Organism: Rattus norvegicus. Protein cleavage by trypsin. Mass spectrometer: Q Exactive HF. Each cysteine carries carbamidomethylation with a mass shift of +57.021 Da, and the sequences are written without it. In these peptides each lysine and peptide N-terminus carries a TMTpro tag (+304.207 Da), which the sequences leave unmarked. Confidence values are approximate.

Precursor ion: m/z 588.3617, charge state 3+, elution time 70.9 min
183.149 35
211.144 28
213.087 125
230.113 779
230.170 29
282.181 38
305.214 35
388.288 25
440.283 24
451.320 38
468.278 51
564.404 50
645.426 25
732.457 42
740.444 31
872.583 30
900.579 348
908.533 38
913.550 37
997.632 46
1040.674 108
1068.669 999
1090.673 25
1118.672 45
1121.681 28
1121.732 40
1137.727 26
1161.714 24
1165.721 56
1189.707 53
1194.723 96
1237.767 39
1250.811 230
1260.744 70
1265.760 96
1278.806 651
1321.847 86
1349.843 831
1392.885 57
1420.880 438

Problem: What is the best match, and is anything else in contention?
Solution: YKPAPLAALPN (99%)

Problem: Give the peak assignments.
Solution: 1068.67 [b4], 1349.84 [b7], 230.11 [y2], 1278.81 [b6], 1420.88 [b8], 900.58 [b2], 1250.81 [a6], 213.09 [y2-NH3], 1040.67 [a4], 1321.85 [a7], 1392.89 [a8], 1165.72 [b5], 468.28 [b1], 997.63 [b3], 282.18 [internal APL], 183.15 [internal PL-CO], 305.21 [tag ion], 872.58 [a2], 211.14 [internal PL], 1137.73 [a5], 440.28 [a1]

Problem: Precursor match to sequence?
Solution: The calculated value is m/z 588.3619, and the resulting error is -0.3 ppm.

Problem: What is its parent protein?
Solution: NADH dehydrogenase [ubiquinone] 1 beta subcomplex subunit 4 (Ndufb4, A0A8I5ZPY8), residues 6 to 16; number of other genes with the same peptide: 1.